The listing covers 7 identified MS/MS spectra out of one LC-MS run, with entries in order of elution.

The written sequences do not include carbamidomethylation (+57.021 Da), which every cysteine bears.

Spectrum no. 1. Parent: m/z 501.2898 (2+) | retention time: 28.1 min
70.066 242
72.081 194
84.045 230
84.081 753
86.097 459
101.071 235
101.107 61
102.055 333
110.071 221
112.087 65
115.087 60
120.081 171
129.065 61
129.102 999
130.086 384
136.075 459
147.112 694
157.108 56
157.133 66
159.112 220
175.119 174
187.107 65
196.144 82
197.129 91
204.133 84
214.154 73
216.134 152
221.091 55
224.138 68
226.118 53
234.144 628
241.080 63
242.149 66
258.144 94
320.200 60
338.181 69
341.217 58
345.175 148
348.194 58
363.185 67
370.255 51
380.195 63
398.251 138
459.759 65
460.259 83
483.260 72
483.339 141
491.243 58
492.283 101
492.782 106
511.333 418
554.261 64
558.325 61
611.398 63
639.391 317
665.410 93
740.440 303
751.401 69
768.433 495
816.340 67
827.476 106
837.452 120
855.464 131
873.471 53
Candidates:
#1 RQLIQESK, 0.99
Explained intensity: 70%; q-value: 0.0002; Observed mass: 1000.565 Da; Stretches of unproven order: R1-L3
Interpreted peaks:
147.11,y1
234.14,y2
363.19,y3
491.24,y4
398.25,b3
511.33,b4
639.39,b5
320.20,b5²⁺
768.43,b6
855.46,b7
129.10,y1-H2O
130.09,y1-NH3
216.13,y2-H2O
345.18,y3-H2O
751.40,b6-NH3
837.45,b7-H2O
370.26,a3
483.34,a4
611.40,a5
740.44,a6
827.48,a7
492.28,prec-H2O²⁺
214.15,int. QL-CO
242.15,int. QL
84.05,immonium E-H2O
84.08,immonium K-NH3
86.10,immonium L/I
101.07,immonium Q
101.11,immonium K
102.06,immonium E
112.09,immonium R-NH3
492.78,prec-H2O²⁺ isotope

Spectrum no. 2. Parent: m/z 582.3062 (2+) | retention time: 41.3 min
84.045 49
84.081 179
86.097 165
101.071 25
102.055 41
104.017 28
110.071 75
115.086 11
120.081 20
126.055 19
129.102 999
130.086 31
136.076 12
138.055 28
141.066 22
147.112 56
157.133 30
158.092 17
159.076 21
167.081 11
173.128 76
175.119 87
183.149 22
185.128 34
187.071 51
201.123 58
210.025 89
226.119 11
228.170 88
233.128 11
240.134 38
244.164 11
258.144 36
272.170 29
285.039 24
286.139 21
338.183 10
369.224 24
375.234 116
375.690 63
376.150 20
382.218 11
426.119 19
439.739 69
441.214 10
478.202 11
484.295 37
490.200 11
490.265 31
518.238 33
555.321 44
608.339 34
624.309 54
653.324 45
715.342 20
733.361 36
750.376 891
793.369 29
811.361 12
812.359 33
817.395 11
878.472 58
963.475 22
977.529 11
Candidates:
#1 ADVKPYDVTR, 0.99
Explained intensity: 40%; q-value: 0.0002; Observed mass: 1162.598 Da; Stretches of unproven order: A1-D2, V8-T9
Interpreted peaks:
175.12,y1
375.23,y3
490.27,y4
653.32,y5
750.38,y6
375.69,y6²⁺
878.47,y7
439.74,y7²⁺
187.07,b2
286.14,b3
158.09,y1-NH3
159.08,a2
258.14,a3
376.15,int. PYD
84.08,immonium K-NH3
136.08,immonium Y

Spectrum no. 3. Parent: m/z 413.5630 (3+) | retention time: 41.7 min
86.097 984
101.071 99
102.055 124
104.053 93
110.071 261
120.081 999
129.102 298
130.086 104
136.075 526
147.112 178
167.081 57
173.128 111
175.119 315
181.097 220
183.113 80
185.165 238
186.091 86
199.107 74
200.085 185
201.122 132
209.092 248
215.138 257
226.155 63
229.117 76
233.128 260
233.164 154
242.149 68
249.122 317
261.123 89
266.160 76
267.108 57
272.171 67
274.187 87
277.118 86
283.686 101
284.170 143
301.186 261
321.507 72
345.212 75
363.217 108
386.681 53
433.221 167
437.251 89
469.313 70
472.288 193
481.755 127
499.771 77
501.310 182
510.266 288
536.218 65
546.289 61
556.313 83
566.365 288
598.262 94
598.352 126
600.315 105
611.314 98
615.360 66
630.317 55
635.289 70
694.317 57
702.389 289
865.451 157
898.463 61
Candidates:
#1 VLQSSLTPEHK, 0.99
Explained intensity: 27%; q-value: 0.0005; Observed mass: 1237.667 Da; Stretches of unproven order: V1-Q3, S4-L6, P8-E9
Interpreted peaks:
147.11,y1
284.17,y2
510.27,y4
611.31,y5
898.46,y8
129.10,y1-H2O
130.09,y1-NH3
266.16,y2-H2O
185.17,a2
86.10,immonium L/I
101.07,immonium Q
102.06,immonium E
110.07,immonium H
Probable co-eluting peptide: FEPYSNPTKR (3+, m/z 413.54): y1 175.12, b2 277.12, y4 501.31, y5 615.36, y6 702.39, y7 865.45

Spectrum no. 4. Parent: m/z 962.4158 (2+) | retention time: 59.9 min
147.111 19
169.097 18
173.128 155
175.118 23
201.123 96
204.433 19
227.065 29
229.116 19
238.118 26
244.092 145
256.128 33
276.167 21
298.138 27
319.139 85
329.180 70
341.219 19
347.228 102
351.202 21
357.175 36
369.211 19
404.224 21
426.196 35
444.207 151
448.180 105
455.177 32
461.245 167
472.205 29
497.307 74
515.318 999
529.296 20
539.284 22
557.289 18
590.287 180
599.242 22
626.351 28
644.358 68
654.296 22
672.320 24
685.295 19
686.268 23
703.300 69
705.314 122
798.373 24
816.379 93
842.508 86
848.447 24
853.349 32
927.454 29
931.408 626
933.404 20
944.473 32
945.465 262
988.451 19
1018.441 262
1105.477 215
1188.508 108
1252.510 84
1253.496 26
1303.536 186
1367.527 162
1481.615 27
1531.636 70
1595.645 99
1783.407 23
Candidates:
#1 SLQDLDM[Oxidation]SSPEDEGQTR, 0.99
Explained intensity: 56%; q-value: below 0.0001; Observed mass: 1922.817 Da; Stretches of unproven order: S1-L2, P10-E11
Interpreted peaks:
175.12,y1
276.17,y2
404.22,y3
461.25,y4
590.29,y5
705.31,y6
931.41,y8
1018.44,y9
1105.48,y10
1252.51,y11
1367.53,y12
1595.65,y14
201.12,b2
329.18,b3
444.21,b4
557.29,b5
672.32,b6
1188.51,y11-CH4SO
1303.54,y12-CH4SO
1531.64,y14-CH4SO
853.35,y15-H2O²⁺
426.20,b4-H2O
539.28,b5-H2O
173.13,a2
529.30,a5
229.12,int. DL
244.09,int. QD
357.18,int. LQD
472.21,int. QDLD

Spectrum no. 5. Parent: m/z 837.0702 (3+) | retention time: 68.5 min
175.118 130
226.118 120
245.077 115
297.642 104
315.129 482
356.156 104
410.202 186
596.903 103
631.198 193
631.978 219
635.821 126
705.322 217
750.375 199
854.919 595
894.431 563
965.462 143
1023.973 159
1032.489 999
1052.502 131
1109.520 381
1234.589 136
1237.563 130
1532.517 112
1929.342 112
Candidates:
#1 QPNKQEEVAFTQGSAGSPDTVYR, 0.90
Explained intensity: 32%; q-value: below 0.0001; Observed mass: 2508.189 Da; Stretches of unproven order: Q1-P2, N3-Q12, G16-S17, P18-Y22
Interpreted peaks:
175.12,y1
750.38,y6
894.43,y8
965.46,y9
1052.50,y10
1109.52,y11
226.12,b2
410.20,y7-H2O²⁺

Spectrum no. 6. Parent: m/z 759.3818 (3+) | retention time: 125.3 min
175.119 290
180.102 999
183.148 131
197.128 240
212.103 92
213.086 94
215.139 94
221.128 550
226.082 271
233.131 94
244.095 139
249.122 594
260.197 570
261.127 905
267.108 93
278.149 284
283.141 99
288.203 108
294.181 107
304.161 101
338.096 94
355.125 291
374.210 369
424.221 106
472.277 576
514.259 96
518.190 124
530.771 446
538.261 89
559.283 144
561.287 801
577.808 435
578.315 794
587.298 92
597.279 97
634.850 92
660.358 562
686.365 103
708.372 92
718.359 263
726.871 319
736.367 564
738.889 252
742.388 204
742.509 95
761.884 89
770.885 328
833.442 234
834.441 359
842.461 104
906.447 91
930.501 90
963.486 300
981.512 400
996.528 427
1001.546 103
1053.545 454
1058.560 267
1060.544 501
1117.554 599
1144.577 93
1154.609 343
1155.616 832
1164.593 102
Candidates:
#1 IM[Oxidation]LFTGGPPTQGPGM[Oxidation]VVGDELK, 0.90
Explained intensity: 42%; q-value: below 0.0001; Observed mass: 2275.124 Da; Stretches of unproven order: I1-M2, F4-G7, P8-Q11, M15-V16, G18-E20, L21-K22
Interpreted peaks:
260.20,y2
561.29,y5
660.36,y6
906.45,y8
963.49,y9
1060.54,y10
530.77,y10²⁺
1117.55,y11
559.28,y11²⁺
770.89,y15²⁺
261.13,b2
374.21,b3
736.37,b7
742.39,y7-NH3
842.46,y8-CH4SO
738.89,y15-CH4SO²⁺
761.88,y15-H2O²⁺
197.13,b2-CH4SO
718.36,b7-H2O
233.13,a2
708.37,a7
212.10,int. GGP
283.14,int. QGP
424.22,int. PPTQ
538.26,int. PTQGPG

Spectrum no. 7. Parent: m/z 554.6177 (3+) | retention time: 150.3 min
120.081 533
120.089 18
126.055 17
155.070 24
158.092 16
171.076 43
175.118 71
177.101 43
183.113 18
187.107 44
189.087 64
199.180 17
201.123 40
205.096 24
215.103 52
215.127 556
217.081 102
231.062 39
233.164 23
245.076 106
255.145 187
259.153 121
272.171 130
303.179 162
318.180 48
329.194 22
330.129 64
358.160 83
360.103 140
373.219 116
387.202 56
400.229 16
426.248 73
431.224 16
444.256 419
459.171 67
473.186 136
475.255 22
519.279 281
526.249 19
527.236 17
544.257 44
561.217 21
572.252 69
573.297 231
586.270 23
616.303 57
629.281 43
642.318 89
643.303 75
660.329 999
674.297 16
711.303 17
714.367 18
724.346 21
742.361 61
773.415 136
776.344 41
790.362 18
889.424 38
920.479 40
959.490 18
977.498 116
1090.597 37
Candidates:
#1 VDDEILGFISEATPR, 0.99
Explained intensity: 73%; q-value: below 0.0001; Observed mass: 1660.831 Da; Stretches of unproven order: V1-D2
Interpreted peaks:
175.12,y1
272.17,y2
373.22,y3
444.26,y4
573.30,y5
660.33,y6
773.42,y7
920.48,y8
977.50,y9
1090.60,y10
215.10,b2
330.13,b3
459.17,b4
572.25,b5
742.36,b7
889.42,b8
158.09,y1-NH3
255.15,y2-NH3
426.25,y4-H2O
642.32,y6-H2O
643.30,y6-NH3
959.49,y9-H2O
724.35,b7-H2O
187.11,a2
544.26,a5
714.37,a7
177.10,int. GF-CO
183.11,int. IS-H2O
189.09,int. SE-CO
201.12,int. IS
205.10,int. GF
217.08,int. SE
231.06,int. DD
245.08,int. DE
318.18,int. LGF
358.16,int. DEI
360.10,int. DDE
473.19,int. DDEI
120.08,immonium F

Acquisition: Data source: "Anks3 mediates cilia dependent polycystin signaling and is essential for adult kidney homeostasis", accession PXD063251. organism=Mus musculus. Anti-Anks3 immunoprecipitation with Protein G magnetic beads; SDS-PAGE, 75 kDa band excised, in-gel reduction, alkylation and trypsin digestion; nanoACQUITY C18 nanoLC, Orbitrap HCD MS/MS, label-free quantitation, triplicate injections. Sample conditions: strain: Pkd1 flox/flox; Pax8rtTA; TetOCre; material: primary kidney cell culture; extract: anti-Anks3 immunoprecipitate, 75 kDa gel band. Peptides were produced with trypsin as the protease. Mass spectrometer used: Q Exactive Plus.